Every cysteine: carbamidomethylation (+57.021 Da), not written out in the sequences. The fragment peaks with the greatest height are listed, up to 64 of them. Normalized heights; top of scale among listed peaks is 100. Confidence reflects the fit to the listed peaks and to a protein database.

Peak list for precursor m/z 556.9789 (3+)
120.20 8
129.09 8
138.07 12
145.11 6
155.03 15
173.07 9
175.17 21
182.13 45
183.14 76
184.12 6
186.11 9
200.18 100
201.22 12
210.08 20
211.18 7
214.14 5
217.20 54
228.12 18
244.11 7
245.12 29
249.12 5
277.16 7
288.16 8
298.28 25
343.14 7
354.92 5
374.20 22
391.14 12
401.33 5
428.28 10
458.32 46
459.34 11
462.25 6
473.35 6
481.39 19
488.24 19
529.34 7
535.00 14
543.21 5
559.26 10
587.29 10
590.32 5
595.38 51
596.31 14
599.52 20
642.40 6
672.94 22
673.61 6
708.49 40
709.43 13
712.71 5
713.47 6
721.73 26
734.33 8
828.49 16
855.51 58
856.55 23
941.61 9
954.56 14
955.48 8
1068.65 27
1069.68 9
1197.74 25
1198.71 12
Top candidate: QVPFENVFLHGLIR
Probability: 99%
Modified residues: none
Monoisotopic mass: 1667.9148 Da
Mass error: +0.1 ppm
Share of listed intensity explained: 59%
Backbone bonds with an ion: 12 of 13
Taxon: Mycolicibacterium smegmatis
Order not fixed by the main ion series: Q1-V2
Peak identities: F immonium (120.20), y1 (175.17), a2 (200.18), b2-18 (210.08), b2 (228.12), y2 (288.16), y5^2 (298.28), y6^2 (354.92), y3 (401.33), y7^2 (428.28), y4 (458.32), y4 isotope (459.34), b8^2 or y12^3 (481.39), y9^2 (535.00), y10-18^2 (590.32), y5 (595.38), y5 isotope (596.31), y10^2 (599.52), y11^2 (672.94), y6 (708.49), y6 isotope (709.43), y12^2 (721.73), y7 (855.51), y7 isotope (856.55), y8 (954.56), y8 isotope (955.48), y9 (1068.65), y9 isotope (1069.68), y10 (1197.74), y10 isotope (1198.71)

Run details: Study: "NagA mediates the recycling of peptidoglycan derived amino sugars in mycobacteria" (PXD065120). The sample under study is from Mycolicibacterium smegmatis. Recorded for this sample: material: whole cells; medium: Middlebrook 7H9; time: mid-exponential phase (OD600 0.8); genotype: nagA deletion mutant. The digestion used trypsin. The spectra were recorded on Orbitrap Fusion. Low-resolution MS/MS; allow 0.5 m/z on fragment masses.